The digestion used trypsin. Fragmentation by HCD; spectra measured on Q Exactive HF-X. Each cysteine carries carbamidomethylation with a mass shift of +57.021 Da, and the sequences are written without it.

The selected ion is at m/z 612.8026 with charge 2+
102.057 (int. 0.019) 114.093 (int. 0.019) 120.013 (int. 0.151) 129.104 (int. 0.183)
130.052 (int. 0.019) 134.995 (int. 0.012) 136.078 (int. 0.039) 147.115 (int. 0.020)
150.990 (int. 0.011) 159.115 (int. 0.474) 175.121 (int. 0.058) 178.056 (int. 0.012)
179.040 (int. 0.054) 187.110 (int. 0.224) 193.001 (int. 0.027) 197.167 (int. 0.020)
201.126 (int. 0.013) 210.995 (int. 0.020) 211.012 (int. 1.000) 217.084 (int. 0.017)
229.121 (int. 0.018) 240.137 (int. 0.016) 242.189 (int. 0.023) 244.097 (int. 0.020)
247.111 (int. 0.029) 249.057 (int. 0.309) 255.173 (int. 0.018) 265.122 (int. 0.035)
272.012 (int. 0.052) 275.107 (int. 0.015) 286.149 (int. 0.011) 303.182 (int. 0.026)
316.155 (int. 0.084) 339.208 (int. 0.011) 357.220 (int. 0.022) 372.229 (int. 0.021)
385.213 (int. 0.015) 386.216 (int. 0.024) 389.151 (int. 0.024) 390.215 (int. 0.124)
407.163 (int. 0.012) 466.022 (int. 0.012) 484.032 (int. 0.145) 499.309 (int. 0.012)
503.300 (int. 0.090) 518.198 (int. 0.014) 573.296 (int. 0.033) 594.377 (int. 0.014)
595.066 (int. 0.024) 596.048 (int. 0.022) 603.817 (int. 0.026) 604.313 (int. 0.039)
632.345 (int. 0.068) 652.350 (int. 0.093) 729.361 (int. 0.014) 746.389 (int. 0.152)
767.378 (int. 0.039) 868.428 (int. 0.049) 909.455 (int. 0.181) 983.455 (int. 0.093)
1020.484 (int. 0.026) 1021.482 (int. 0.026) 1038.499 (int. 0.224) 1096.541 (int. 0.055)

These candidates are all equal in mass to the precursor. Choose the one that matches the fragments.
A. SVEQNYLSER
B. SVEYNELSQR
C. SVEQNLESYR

Pick B, SVEYNELSQR.

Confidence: 0.90
Peak annotations:
a2+	159.115
y8+	1038.499
b2+	187.110
y7+	909.455
y6+	746.389
y3+	390.215
y4+	503.300
b3+	316.155
y5+	632.345
y1+	175.121
imm. Y	136.078
y2+	303.182
y8-H2O+ 13C	1021.482
y8-H2O+	1020.484
internal EYN-H2O	389.151
imm. E	102.057
y6-NH3+	729.361
internal EYN	407.163